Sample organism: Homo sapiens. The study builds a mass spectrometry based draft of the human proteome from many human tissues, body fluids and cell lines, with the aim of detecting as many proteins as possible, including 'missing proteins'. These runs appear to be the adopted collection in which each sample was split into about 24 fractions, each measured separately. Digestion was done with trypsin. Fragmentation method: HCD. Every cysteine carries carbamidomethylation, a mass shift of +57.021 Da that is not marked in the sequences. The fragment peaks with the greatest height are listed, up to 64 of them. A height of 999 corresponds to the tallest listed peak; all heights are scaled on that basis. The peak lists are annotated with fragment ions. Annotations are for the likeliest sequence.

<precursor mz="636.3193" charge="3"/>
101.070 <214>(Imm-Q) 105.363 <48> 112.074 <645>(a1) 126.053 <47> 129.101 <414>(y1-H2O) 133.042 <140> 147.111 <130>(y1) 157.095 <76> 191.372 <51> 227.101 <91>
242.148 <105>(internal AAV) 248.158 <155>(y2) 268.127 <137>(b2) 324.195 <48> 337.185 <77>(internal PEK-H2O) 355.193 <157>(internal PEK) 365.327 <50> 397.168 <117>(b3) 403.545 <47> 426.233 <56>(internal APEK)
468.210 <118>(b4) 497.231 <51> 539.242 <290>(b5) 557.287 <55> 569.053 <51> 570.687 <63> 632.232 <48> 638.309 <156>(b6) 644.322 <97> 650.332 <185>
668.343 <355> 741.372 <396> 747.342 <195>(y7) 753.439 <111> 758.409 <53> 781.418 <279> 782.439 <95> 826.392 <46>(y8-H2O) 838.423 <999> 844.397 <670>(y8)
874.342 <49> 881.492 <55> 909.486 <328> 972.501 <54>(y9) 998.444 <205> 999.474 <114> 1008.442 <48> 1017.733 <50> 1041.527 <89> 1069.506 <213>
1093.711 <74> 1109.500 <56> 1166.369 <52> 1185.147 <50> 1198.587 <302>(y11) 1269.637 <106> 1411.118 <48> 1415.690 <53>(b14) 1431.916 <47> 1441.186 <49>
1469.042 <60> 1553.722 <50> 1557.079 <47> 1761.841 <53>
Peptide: (+42.01)-PQEAAVAPEKPPASDETK
ID confidence: 0.99
Lower-ranked matches: -
Modified residues: acetylation on the N-terminus
Precursor mass error: +2.1 ppm
Intensity explained: 44%
Backbone bonds with an ion: 12 of 17
Taxon: Homo sapiens
Precursor neutral mass: 1905.936 Da